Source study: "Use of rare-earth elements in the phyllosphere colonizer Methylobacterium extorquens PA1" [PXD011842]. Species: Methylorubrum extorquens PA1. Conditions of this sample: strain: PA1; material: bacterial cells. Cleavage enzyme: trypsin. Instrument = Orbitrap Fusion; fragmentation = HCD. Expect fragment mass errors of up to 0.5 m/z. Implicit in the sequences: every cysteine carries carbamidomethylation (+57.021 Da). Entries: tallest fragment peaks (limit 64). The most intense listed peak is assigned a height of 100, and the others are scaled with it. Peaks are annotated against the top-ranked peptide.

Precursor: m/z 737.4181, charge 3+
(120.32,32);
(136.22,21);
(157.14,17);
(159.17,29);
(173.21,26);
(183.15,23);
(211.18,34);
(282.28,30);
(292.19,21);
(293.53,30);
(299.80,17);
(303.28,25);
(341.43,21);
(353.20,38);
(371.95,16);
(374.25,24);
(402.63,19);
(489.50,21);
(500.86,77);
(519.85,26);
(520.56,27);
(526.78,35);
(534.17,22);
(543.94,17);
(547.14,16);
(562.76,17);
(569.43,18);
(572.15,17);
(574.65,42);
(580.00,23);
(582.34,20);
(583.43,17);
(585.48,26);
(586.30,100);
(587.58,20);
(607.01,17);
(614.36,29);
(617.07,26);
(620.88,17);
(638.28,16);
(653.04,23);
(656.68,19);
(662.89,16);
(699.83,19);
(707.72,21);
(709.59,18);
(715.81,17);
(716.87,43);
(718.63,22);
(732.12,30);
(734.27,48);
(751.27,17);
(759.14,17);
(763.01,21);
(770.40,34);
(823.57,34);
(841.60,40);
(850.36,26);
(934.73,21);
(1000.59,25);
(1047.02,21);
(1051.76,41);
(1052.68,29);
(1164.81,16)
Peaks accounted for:
y4 374.25
y5 489.50
y6 586.30
y8 770.40
y9 841.60
y11 1051.76
y11^2 526.78
y12 1164.81
b5^2 282.28
y6-NH3 569.43
a2 or y1-H2O 157.14
Imm-Y 136.22
Imm-W 159.17
y11+i 1052.68
Ranking:
1. LAYQSLAWLLPLAALPDGAAR (confident, 99%)
PTMs: none
Theoretical neutral mass: 2209.2259 Da
Explained intensity: 27%
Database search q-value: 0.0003
From protein: Heparinase II/III-like C-terminal domain-containing protein (Mchl_0628, B7KY52)
Protein positions: 395-415
Precursor neutral mass: 2209.232 Da